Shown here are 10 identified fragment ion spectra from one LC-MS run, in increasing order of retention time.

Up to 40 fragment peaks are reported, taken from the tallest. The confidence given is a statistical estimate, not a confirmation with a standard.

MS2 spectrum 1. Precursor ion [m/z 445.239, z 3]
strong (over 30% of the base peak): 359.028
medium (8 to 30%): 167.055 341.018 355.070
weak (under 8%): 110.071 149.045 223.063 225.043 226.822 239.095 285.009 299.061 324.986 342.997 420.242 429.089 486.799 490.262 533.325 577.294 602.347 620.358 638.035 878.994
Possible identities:
#1 [TMTpro]-DISHSSVER | very likely
Molecular formula: C49[13C]7H93N15[15N]2O20
Calculated mass: 1332.6958 Da
Share of listed intensity explained: 9%
Order not shown by the fragments: S6-R9
Ion assignments: 577.294 is y5 | 420.242 is b1 | 110.071 is Imm-H | 620.358 is b3 | 533.325 is b2 | 490.262 is y4 | 602.347 is b3-18

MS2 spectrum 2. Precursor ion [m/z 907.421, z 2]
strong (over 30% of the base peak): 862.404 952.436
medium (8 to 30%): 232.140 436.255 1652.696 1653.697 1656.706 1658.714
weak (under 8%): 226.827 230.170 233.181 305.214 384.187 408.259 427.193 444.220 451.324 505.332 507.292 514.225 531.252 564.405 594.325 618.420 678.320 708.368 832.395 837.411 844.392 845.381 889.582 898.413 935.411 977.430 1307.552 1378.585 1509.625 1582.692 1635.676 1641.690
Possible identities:
#1 [TMTpro]-MASNEDPSFSPDGR | near certain
Molecular formula: C69[13C]7H117N19[15N]2O28S
Calculated mass: 1812.8273 Da
Share of listed intensity explained: 76%
Order not shown by the fragments: P7-S8, P11-D12, G13-R14
Ion assignments: 862.404 is y8 | 952.436 is b6 | 232.140 is y2 | 436.255 is b1 | 507.292 is b2 | 427.193 is y4-17 | 1378.585 is y13 | 844.392 is y8-18 | 408.259 is a1 | 444.220 is y4 | 837.411 is b5 | 845.381 is y8-17 | 977.430 is y9 | 531.252 is y5 | 1307.552 is y12 | 1582.692 is b12 | 708.368 is b4 | 898.413 is p-18^2+ | 305.214 is cleaved tag | 594.325 is b3 | 935.411 is b6-17 | 678.320 is y6 | 514.225 is y5-17

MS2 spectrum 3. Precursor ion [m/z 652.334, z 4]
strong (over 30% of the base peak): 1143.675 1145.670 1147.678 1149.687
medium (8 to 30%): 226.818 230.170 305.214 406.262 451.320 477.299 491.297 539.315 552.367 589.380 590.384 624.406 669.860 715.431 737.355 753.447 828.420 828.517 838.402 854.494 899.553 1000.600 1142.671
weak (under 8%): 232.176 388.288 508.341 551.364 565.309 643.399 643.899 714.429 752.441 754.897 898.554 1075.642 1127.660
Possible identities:
#1 [TMTpro]-DEK[TMTpro]NQDSTELTGDINYR | very likely
Molecular formula: C97[13C]14H178N26[15N]4O41
Calculated mass: 2605.3117 Da
Share of listed intensity explained: 14%
Order not shown by the fragments: D1-K3, N4-D6, S7-E9, G12-D13, I14-R17
Ion assignments: 539.315 is b4-18^2+ | 305.214 is cleaved tag | 491.297 is b3^2+ | 838.402 is y7 | 669.860 is b6^2+ | 737.355 is y6 | 828.420 is b9^2+ | 565.309 is y4 | 754.897 is b8-18^2+

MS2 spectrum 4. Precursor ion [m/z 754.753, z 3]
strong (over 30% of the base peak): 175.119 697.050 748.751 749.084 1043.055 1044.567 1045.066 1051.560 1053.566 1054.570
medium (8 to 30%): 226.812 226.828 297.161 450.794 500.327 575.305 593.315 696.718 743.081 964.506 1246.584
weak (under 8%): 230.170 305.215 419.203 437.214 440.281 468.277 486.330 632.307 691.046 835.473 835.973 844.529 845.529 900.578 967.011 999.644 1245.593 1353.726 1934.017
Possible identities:
#1 [TMTpro]-YK[TMTpro]VPSGGSLGDRFDR | very likely
Molecular formula: C88[13C]14H162N24[15N]4O29
Calculated mass: 2261.2414 Da
Share of listed intensity explained: 55%
Order not shown by the fragments: P4-D11, F13-D14
Ion assignments: 749.084 is p-17^3+ | 1045.066 is b14^2+ isotope | 175.119 is y1 | 1044.567 is b14^2+ | 748.751 is p-18^3+ | 500.327 is b3^2+ | 450.794 is b2^2+ | 1246.584 is y12-17 | 297.161 is y4^2+ | 575.305 is y4-18 | 593.315 is y4 | 468.277 is b1 | 999.644 is b3 | 835.973 is b11^2+ isotope | 305.215 is cleaved tag | 419.203 is y3-18 | 1245.593 is y12-18 | 632.307 is y12^2+ | 835.473 is b11^2+ | 437.214 is y3 | 440.281 is a1 | 900.578 is b2

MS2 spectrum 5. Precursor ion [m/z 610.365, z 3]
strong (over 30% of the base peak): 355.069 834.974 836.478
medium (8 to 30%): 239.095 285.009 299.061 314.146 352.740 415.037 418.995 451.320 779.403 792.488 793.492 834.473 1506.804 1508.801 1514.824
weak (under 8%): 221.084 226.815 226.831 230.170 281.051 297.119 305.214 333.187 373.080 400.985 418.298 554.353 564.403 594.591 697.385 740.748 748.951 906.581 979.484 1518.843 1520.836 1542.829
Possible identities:
#1 [TMTpro]-LK[TMTpro]AEGLFESAR | very likely
Molecular formula: C70[13C]14H139N17[15N]4O23
Calculated mass: 1828.0704 Da
Share of listed intensity explained: 9%
Order not shown by the fragments: A3-E4, L6-E8, S9-R11
Ion assignments: 779.403 is y7 | 418.298 is b1 | 697.385 is y10-18^2+ | 333.187 is y3 | 554.353 is b5^2+ | 748.951 is b8^2+ | 979.484 is y9 | 305.214 is cleaved tag

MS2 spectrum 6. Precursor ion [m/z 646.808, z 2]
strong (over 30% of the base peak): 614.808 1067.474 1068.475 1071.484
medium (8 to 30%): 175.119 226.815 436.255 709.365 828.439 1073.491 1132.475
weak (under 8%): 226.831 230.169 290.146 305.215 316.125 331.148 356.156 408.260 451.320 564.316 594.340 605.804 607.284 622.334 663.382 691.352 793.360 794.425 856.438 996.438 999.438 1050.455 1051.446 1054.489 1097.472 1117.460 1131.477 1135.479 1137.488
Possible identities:
#1 [TMTpro]-MWSFM[Oxidation]DR | very likely
Molecular formula: C51[13C]7H86N12[15N]2O15S2
Calculated mass: 1291.6014 Da
Share of listed intensity explained: 44%
Order not shown by the fragments: none
Ion assignments: 614.808 is p-64^2+ | 828.439 is a4 | 175.119 is y1 | 709.365 is b3 | 436.255 is b1 | 793.360 is y6-64 | 622.334 is b2 | 856.438 is b4 | 305.215 is cleaved tag | 290.146 is y2 | 691.352 is b3-18 | 594.340 is a2 | 607.284 is y5-64 | 408.260 is a1

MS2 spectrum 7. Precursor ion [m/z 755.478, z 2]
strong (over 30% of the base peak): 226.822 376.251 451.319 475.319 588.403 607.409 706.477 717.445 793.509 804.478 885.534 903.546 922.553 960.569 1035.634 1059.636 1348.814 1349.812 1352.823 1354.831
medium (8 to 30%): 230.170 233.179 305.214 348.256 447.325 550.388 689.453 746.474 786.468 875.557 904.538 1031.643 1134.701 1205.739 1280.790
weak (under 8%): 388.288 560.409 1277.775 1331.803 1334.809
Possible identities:
#1 [TMTpro]-AVLESVGVK[TMTpro] | near certain
Molecular formula: C56[13C]14H122N12[15N]4O19
Calculated mass: 1508.9423 Da
Share of listed intensity explained: 70%
Order not shown by the fragments: none
Ion assignments: 607.409 is y3 | 376.251 is b1 | 451.319 is y1 | 475.319 is b2 | 717.445 is b4 | 804.478 is b5 | 793.509 is y5 | 960.569 is b7 | 1059.636 is b8 | 588.403 is b3 | 903.546 is b6 | 1035.634 is y7 | 885.534 is b6-18 | 922.553 is y6 | 706.477 is y4 | 305.214 is cleaved tag | 1134.701 is y8 | 550.388 is y2 | 348.256 is a1 | 786.468 is b5-18 | 746.474 is p-18^2+ | 904.538 is y6-18 | 875.557 is a6 | 689.453 is y4-17 | 447.325 is a2 | 1031.643 is a8 | 560.409 is a3

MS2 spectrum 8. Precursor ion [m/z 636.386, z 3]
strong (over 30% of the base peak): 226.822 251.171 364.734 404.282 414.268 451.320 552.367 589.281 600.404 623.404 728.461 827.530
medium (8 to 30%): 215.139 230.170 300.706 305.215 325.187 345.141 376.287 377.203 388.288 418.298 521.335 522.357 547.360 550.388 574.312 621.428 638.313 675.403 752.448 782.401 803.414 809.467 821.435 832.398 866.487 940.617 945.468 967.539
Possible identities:
#1 [TMTpro]-VPVQVITGGEATK[TMTpro] | near certain
Molecular formula: C73[13C]14H149N17[15N]4O25
Calculated mass: 1906.1385 Da
Share of listed intensity explained: 58%
Order not shown by the fragments: P2-V3
Ion assignments: 728.461 is b4 | 451.320 is y1 | 404.282 is b1 | 623.404 is y3 | 552.367 is y2 | 827.530 is b5 | 600.404 is b3 | 967.539 is y7 | 866.487 is y6 | 809.467 is y5 | 325.187 is internal PVQ | 940.617 is b6 | 305.215 is cleaved tag | 752.448 is y4 | 215.139 is internal IT | 345.141 is internal TGGE | 376.287 is a1

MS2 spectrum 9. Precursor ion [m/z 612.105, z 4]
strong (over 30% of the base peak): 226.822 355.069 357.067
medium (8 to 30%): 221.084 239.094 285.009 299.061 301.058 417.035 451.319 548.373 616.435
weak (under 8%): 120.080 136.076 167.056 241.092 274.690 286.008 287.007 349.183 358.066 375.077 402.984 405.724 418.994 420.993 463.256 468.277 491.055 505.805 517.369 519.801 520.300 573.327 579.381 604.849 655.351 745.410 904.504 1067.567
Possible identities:
#1 [TMTpro]-HDGTLPIIGVNTFIDPK[TMTpro] | very likely
Molecular formula: C100[13C]14H183N23[15N]4O31
Calculated mass: 2444.3924 Da
Share of listed intensity explained: 13%
Order not shown by the fragments: H1-P6, I8-G9, V10-D15
Ion assignments: 548.373 is y2 | 451.319 is y1 | 274.690 is y2^2+ | 349.183 is b4-18^2+ | 463.256 is b6^2+ | 405.724 is b5-18^2+ | 120.080 is Imm-F | 519.801 is b7^2+ | 604.849 is b9^2+

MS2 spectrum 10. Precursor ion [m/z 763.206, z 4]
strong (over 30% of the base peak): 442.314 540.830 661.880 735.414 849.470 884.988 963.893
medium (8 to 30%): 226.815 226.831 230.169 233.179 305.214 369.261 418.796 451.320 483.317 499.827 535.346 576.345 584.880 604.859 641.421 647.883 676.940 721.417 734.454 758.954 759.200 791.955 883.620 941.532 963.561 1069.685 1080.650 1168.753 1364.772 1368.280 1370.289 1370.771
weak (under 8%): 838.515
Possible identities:
#1 [TMTpro]-K[TMTpro]VEDAGNFLDALVADK[TMTpro]K[TMTpro] | near certain
Molecular formula: C113[13C]28H233N25[15N]8O39
Calculated mass: 3048.7966 Da
Share of listed intensity explained: 69%
Order not shown by the fragments: none
Ion assignments: 849.470 is b10^2+ | 661.880 is b7^2+ | 884.988 is b11^2+ | 540.830 is b4^2+ | 735.414 is b8^2+ | 442.314 is y2^2+ | 1069.685 is y4 | 941.532 is b12^2+ | 676.940 is y7^2+ | 791.955 is b9^2+ | 451.320 is y1 | 584.880 is y5^2+ | 535.346 is y4^2+ | 759.200 is p-17^4+ isotope | 734.454 is y8^2+ | 758.954 is p-17^4+ | 576.345 is b5^2+ | 483.317 is b3^2+ | 1168.753 is y5 | 305.214 is cleaved tag | 641.421 is y6^2+ | 604.859 is b6^2+ | 369.261 is b1^2+ | 418.796 is b2^2+ | 499.827 is y3^2+ | 883.620 is y2 | 1080.650 is b4

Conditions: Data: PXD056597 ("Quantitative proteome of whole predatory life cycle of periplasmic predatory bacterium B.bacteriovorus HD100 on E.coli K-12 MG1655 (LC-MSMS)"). Organism(s): Bdellovibrio bacteriovorus HD100. Experimental condition: strain: HD100 and K-12 MG1655; material: cell pellet; genotype: wild type; medium: Ca/HEPES buffer. Digestion protease: trypsin. Data were collected on Orbitrap Fusion Lumos.